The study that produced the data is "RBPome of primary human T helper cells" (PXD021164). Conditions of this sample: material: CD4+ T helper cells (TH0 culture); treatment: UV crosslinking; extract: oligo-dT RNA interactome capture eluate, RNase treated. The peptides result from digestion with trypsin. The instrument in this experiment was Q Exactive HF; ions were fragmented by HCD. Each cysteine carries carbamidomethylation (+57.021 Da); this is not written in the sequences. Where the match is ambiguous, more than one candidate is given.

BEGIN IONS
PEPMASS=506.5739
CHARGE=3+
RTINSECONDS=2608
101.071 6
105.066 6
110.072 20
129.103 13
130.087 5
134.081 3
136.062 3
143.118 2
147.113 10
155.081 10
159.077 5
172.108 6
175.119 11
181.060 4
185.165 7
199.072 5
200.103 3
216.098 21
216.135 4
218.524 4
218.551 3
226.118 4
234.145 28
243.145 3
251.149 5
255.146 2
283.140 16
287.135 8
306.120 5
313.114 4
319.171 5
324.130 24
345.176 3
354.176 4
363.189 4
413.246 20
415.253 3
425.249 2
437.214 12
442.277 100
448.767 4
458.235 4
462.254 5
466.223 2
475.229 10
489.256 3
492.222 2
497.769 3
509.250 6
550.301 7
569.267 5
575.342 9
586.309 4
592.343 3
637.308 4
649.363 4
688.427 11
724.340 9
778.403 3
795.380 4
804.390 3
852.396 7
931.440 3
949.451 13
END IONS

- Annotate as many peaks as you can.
  175.119  y1 +R
319.171  y3 +GS
509.250  y4 +W[Trp->Kynurenin]
637.308  y5 +Q
724.340  y6 +S
795.380  y7 +A
852.396  y8 +G
949.451  y9 +P
475.229  y9^2+
216.098  b2 +SQ
287.135  b3 +A
569.267  b6 +PGQ
492.222  y4-NH3
931.440  y9-H2O
466.223  y9-H2O^2+
199.072  b2-NH3
226.118  APG internal
283.140  PGQ internal
354.176  QAPG internal
437.214  PGQPG internal
101.071  imm(Q)

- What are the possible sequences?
  SQAPGQPGASQW[Trp->Kynurenin]GSR, very likely

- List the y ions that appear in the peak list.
  y1, y3, y4, y5, y6, y7, y8 and y9.

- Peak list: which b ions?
  b2, b3 and b6.

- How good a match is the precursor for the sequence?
  Against the calculated m/z of 506.5746, the error is -1.3 ppm.

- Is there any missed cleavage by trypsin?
  No.